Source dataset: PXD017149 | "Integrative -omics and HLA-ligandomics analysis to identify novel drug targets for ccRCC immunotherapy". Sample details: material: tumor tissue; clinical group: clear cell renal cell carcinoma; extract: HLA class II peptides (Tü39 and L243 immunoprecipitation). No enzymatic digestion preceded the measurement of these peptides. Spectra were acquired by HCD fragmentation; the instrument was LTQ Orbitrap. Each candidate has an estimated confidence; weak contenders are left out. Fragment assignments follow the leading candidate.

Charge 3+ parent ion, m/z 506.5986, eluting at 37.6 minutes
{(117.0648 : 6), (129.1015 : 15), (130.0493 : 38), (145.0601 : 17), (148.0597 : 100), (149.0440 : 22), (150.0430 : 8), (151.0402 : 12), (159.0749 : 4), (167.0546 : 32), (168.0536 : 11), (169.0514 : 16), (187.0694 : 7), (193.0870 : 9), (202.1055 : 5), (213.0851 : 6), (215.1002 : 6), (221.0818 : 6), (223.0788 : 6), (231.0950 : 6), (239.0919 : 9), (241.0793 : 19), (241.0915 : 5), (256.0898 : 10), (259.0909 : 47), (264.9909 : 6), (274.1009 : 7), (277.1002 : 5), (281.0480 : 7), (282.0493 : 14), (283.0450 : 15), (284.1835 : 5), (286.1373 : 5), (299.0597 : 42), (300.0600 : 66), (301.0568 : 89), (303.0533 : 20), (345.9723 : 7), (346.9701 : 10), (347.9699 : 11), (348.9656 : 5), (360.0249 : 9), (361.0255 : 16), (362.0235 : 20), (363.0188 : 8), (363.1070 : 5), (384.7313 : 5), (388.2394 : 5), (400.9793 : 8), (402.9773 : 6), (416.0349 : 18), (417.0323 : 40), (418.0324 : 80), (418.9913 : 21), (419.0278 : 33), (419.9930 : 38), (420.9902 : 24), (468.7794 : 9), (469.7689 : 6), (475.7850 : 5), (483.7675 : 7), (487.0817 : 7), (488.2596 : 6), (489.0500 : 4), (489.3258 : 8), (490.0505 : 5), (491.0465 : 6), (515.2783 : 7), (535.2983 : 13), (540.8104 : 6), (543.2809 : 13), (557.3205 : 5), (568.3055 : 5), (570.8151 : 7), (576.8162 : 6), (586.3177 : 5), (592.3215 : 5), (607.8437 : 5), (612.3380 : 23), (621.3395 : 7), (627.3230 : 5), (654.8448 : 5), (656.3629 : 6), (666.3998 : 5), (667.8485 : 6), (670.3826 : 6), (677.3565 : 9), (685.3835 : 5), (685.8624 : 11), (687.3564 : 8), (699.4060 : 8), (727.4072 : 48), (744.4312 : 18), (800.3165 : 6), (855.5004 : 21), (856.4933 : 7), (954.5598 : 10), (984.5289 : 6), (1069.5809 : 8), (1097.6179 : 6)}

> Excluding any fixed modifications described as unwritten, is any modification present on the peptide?
No, nothing to report.

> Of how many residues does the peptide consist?
Its length is 14 residues.

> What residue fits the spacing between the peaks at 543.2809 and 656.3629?
The interval measures 113.0820 and matches leucine or isoleucine (L/I), residue mass 113.0841.

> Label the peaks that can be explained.
a2 at 117.0648, y1-18 at 130.0493, b2 at 145.0601, y1 at 148.0597, b3-18 at 256.0898, y2-18 at 259.0909, b3 at 274.1009, y2 at 277.1002, VDA internal at 286.1373, b9-18^2+ at 468.7794, y9^2+ at 488.2596, b10^2+ at 535.2983, b5 at 543.2809, b11^2+ at 570.8151, b12-18^2+ at 612.3380, b12^2+ at 621.3395, b6 at 656.3629, b13-17^2+ at 677.3565, b13^2+ at 685.8624, y12^2+ at 687.3564, a7 at 699.4060, b7 at 727.4072, b8 at 855.5004, b8 iso1 at 856.4933, b9 at 954.5598, b10 at 1069.5809

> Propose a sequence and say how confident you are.
GSEIRLAKVDATEE
Estimated probability: 99%

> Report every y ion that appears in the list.
y1, y2, y9 and y12.

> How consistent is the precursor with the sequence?
Calculation gives m/z 506.5984, hence an error of +0.4 ppm.

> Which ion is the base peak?
m/z 148.0597 is y1: the last residue (E), charge 1+.